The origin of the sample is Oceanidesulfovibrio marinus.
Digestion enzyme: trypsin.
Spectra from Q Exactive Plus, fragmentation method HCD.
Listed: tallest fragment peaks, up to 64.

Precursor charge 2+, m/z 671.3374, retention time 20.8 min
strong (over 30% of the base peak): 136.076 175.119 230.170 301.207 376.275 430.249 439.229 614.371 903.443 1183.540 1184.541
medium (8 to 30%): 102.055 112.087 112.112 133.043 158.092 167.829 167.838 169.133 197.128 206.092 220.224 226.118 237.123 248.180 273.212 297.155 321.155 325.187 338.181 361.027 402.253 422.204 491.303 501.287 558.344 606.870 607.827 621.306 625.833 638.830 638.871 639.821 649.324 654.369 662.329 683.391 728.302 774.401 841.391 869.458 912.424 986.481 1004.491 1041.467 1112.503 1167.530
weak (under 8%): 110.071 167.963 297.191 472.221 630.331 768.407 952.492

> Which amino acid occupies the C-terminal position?
Residue: arginine (R).

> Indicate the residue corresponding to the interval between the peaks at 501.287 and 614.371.
Gap: 113.084 | Match: leucine or isoleucine (L/I) | Residue mass: 113.084

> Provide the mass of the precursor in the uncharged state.
M = (m/z − 1.00728) × 2 = 1340.660 Da.

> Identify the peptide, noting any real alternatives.
(tmt)-AEALC(cam)ETYR
Match confidence: secure

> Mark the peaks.
  175.119 y1
  338.181 y2
  439.229 y3
  728.302 y5
  841.391 y6
  912.424 y7
  1041.467 y8
  301.207 b1
  430.249 b2
  501.287 b3
  614.371 b4
  774.401 b5
  903.443 b6
  1004.491 b7
  158.092 y1-NH3
  321.155 y2-NH3
  422.204 y3-NH3
  986.481 b7-H2O
  273.212 a1
  402.253 a2
  662.329 precursor-H2O++
  102.055 immonium E
  112.087 immonium R-NH3
  133.043 immonium C(cam)
  136.076 immonium Y
  230.170 cleaved tag

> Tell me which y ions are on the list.
y1, y2, y3, y5, y6, y7 and y8.

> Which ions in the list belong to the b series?
b1, b2, b3, b4, b5, b6 and b7.